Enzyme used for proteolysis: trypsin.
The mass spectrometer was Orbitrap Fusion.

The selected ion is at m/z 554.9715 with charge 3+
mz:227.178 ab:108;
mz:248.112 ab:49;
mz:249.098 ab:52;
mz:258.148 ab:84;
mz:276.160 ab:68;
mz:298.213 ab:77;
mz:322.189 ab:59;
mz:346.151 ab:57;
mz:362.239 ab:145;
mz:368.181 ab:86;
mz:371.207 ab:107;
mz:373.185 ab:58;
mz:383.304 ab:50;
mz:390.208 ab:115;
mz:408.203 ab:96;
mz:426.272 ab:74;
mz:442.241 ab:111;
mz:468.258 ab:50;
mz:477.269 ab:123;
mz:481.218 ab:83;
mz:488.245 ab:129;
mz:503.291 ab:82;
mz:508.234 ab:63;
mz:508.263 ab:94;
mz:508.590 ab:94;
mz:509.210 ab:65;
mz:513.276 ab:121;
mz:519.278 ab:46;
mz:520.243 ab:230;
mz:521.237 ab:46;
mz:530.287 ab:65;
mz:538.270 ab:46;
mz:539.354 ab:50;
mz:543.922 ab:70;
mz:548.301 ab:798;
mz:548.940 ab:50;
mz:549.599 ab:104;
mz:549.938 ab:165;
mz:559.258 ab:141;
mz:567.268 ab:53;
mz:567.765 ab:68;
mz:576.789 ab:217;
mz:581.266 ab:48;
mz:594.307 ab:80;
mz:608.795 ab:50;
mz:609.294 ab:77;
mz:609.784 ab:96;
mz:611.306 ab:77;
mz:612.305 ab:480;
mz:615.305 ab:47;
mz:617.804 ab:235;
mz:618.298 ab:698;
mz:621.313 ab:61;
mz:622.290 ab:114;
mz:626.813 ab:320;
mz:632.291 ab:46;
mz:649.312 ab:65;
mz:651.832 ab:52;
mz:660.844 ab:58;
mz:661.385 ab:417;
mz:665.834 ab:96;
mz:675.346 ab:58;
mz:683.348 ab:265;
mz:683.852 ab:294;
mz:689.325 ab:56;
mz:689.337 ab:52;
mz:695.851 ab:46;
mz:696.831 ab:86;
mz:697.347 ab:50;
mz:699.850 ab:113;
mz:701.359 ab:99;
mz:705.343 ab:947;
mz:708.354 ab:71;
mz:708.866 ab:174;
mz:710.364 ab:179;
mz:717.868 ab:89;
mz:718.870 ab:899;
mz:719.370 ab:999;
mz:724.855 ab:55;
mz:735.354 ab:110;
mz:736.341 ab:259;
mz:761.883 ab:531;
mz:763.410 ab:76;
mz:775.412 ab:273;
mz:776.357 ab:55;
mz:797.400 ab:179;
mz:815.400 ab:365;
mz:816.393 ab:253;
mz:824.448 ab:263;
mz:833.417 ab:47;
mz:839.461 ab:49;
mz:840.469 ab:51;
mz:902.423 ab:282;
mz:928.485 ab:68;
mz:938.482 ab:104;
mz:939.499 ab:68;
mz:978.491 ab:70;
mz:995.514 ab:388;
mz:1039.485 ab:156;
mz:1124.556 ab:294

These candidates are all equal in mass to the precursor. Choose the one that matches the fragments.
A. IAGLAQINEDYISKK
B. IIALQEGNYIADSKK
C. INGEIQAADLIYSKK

Answer: B (IIALQEGNYIADSKK). b and y ion matches: 3 for A, 16 for B and 3 for C.

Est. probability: 0.99
Peak identities: 227.178 b2, 298.213 b3, 322.189 y6-H2O^2+, 362.239 y3, 426.272 IALQ internal, 477.269 y4, 530.287 y5-H2O, 539.354 b5, 548.301 y5, 617.804 y11-H2O^2+, 618.298 y11-NH3^2+, 626.813 y11^2+, 661.385 y6, 683.348 y12^2+, 683.852 y12^2+ iso1, 710.364 y13-NH3^2+, 718.870 y13^2+, 719.370 y13^2+ iso1, 775.412 y14^2+, 824.448 y7, 839.461 b8, 840.469 b8 iso1, 938.482 y8, 978.491 y9-NH3, 995.514 y9, 1124.556 y10
Probable co-eluting peptide: AALWAIHGYYKDEK (3+), giving 442.241 b4, 519.278 y4, 902.423 y7, 1039.485 y8